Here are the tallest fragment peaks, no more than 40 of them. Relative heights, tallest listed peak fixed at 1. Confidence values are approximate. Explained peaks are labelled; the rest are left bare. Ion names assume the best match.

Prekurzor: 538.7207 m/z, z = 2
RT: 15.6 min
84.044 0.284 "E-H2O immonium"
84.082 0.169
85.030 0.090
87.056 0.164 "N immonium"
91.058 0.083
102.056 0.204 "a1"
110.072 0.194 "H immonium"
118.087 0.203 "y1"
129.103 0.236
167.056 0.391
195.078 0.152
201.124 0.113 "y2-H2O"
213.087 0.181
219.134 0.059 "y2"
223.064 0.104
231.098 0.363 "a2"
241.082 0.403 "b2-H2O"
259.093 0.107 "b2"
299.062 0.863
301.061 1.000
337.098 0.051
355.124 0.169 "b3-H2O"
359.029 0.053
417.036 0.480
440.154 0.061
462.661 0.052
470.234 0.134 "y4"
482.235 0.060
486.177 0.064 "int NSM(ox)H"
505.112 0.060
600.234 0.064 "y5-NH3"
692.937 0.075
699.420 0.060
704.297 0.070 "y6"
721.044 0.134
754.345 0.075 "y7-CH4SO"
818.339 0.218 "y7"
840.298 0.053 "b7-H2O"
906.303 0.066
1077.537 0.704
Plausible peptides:
1. EENSM(ox)HNTV (0.99)
Formula: C41H65N13O19S; Calculated mass: 1075.4240 Da; Error: +2.6 ppm; Cleavages seen: 5 of 8; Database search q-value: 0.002; Taxon: Homo sapiens; Precursor neutral mass: 1075.427 Da; Order not shown by the fragments: S4-M5, H6-N7

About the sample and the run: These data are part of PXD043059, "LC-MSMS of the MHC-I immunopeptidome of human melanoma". The biological source of the sample is Homo sapiens. Experimental condition: extract: MHC class I immunoprecipitated peptides. Proteolytic digestion was not part of the sample preparation. The instrument used was orbitrap.